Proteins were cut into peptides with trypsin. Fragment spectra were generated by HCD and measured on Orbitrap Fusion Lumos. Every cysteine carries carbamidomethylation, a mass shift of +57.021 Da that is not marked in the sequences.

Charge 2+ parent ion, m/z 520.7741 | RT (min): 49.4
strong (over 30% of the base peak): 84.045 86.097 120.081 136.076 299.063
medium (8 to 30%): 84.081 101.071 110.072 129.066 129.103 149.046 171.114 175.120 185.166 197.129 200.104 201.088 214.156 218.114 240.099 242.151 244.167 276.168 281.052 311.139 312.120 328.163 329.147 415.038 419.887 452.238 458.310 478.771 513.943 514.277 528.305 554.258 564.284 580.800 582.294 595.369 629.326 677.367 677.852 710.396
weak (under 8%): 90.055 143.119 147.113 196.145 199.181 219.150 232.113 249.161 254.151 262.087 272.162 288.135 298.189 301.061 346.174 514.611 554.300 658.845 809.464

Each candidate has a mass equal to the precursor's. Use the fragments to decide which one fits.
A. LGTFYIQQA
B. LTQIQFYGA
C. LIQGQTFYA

Best fit: A

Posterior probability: 0.99
Annotated peaks: 84.045 -> imm(Q-NH3); 86.097 -> imm(L/I); 90.055 -> y1; 101.071 -> imm(Q); 120.081 -> imm(F); 136.076 -> imm(Y); 143.119 -> a2; 171.114 -> b2; 200.104 -> y2-H2O; 201.088 -> y2-NH3; 218.114 -> y2; 244.167 -> a3; 254.151 -> b3-H2O; 272.162 -> b3; 328.163 -> y3-H2O; 329.147 -> y3-NH3; 346.174 -> y3; 554.300 -> a5; 564.284 -> b5-H2O; 582.294 -> b5; 677.367 -> b6-H2O